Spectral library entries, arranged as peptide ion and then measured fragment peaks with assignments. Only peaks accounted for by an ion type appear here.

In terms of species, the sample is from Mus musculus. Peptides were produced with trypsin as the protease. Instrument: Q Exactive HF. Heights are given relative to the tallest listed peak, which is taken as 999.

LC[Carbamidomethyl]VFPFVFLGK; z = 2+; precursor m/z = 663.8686
274.122 999 "b2"; 344.198 582 "internal VFP"
491.266 402 "internal VFPF"; 120.081 383 "immonium F"
464.287 353 "y4"; 204.135 337 "y2"
807.478 281 "y7"; 282.182 260 "y5(2+)"
246.128 181 "a2"; 129.102 172 "y1-H2O"
317.218 170 "y3"; 373.190 158 "b3"
392.196 153 "internal FPF"; 954.548 135 "y8"
563.354 76 "y5"; 604.348 63 "internal PFVFL"
133.043 46 "immonium C(cam)"; 147.112 42 "y1"
130.086 35 "y1-NH3"; 404.239 30 "y7(2+)"
Confidence: confident, 99%